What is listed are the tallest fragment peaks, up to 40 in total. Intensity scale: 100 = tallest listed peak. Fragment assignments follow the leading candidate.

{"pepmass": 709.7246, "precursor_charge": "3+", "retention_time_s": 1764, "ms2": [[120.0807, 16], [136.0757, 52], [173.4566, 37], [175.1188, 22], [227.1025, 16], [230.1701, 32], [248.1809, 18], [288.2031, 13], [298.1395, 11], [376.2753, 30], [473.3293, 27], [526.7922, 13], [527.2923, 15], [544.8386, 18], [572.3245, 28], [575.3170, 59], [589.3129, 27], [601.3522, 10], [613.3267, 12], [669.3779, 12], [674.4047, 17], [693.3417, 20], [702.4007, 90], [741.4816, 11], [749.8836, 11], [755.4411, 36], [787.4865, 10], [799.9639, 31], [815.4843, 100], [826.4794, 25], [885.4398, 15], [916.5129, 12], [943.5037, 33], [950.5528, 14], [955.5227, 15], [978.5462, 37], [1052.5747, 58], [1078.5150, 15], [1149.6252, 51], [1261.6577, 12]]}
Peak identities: 136.0757 immonium Y, 175.1188 y1, 227.1025 internal PE, 230.1701 tag ion, 288.2031 y2, 298.1395 internal PEA, 526.7922 y9++, 527.2923 y9++ isotope, 575.3170 y10++, 589.3129 b4, 674.4047 a5, 702.4007 b5, 755.4411 y6, 787.4865 a6, 815.4843 b6, 826.4794 y7, 950.5528 a7, 955.5227 y8, 978.5462 b7, 1052.5747 y9, 1149.6252 y10
Sequence: (tmt)-NTSGLLYPPEAPELQIR
Match confidence: almost certain, 99%
Modifications: a TMT 6/10/11-plex tag on the N-terminus
Elemental formula: C93[13C]4H156N23[15N]O29
Monoisotopic mass: 2126.1575 Da
Mass error: -2.6 ppm
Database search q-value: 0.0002
From protein: Trafficking protein particle complex subunit 8 (TRAPPC8, Q9Y2L5)
Organism: Homo sapiens
Precursor neutral mass: 2126.152 Da
Residues whose order the peaks leave open: N1-G4, P12-Q15

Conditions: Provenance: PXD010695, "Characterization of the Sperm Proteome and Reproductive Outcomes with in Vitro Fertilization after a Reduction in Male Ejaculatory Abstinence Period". Species of origin: Homo sapiens. Recorded for this sample: material: sperm from semen; clinical group: normal. Protein digestion was performed with trypsin. Precursors were fragmented using HCD; instrument: Orbitrap Fusion.